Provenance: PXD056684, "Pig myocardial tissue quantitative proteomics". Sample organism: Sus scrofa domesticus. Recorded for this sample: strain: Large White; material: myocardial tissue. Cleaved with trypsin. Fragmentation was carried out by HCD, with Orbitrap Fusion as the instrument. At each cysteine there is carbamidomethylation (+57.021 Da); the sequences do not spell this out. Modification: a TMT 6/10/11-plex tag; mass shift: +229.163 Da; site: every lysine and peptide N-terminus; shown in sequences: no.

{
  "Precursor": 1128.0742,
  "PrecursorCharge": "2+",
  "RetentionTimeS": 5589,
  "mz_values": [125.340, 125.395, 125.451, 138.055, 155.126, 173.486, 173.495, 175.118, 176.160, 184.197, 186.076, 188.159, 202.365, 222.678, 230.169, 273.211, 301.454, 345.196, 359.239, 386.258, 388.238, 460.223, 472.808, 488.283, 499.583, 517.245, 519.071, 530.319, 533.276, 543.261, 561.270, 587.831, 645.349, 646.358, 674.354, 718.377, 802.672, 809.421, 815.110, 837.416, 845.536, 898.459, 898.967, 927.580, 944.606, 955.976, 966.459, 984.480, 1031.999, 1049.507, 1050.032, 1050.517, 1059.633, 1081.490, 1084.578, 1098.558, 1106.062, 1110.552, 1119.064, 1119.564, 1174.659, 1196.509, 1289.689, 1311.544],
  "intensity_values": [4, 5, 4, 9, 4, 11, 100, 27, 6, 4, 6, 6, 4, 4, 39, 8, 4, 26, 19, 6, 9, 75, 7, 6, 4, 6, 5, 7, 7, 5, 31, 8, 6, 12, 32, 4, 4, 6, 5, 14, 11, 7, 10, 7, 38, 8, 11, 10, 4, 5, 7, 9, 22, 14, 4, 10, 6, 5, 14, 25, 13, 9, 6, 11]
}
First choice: DDTIYEDDDVKEAIR
P(correct): 99%
Explained intensity: 66% | Backbone bonds with an ion: 14 of 14 | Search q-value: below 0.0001 | Protein match: Cytochrome b-c1 complex subunit 7 (UQCRB, A0A4X1U2M7) | Protein positions: 35-49 | Stretches of unproven order: none
Labelled peaks:
460.223  b2
230.169  intact tag
944.606  y6
674.354  b4
561.270  b3
175.118  y1
345.196  b1
1119.564  parent-NH3²⁺
1059.633  y7
359.239  y3
1119.064  parent-H2O²⁺
1081.490  b7
837.416  b5
1174.659  y8
646.358  a4
966.459  b6
1311.544  b9
845.536  y5
898.967  y13²⁺+i
984.480  b13²⁺
1196.509  b8
955.976  y14²⁺
587.831  y8²⁺
533.276  a3
898.459  y13²⁺
927.580  y6-NH3
530.319  y7²⁺
645.349  y9²⁺
488.283  y4
809.421  a5
1289.689  y9
543.261  b3-H2O